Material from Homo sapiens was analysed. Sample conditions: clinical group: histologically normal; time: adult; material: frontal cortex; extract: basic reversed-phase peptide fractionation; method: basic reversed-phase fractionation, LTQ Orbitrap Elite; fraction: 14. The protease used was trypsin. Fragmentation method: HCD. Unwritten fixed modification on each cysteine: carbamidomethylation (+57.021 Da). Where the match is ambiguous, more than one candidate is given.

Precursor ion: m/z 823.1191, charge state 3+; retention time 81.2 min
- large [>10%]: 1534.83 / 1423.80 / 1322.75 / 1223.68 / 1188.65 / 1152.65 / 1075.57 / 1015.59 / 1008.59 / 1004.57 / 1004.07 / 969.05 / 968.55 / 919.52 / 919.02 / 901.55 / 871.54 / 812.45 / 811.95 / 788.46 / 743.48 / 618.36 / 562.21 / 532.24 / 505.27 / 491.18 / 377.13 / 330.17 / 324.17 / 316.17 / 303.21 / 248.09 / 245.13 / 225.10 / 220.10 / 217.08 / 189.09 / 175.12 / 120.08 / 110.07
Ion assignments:
175.12  y1 +R
303.21  y2 +K
505.27  y4 +SD
618.36  y5 +I
788.46  y7 +GI
901.55  y8 +I
1015.59  y9 +N
1152.65  y10 +H
1223.68  y11 +A
1423.80  y13 +SL
811.95  y15(2+) +AQ
919.02  y17(2+) +TL
968.55  y18(2+) +V
1004.07  y19(2+) +A
217.08  b2 +TD
330.17  b3 +L
532.24  b5 +MA
1534.83  y14-NH3
189.09  a2
245.13  internal LM
316.17  internal LMA
110.07  Imm-H
812.45  y15(2+) M+1
919.52  y17(2+) M+1
969.05  y18(2+) M+1
1004.57  y19(2+) M+1
First choice: TDLMAVTLAQSLAHNIGIISDKR (near certain)
Calculated monoisotopic mass: 2466.3264 Da
Mass error: +3.7 ppm
Explained intensity: 77%
Species: Homo sapiens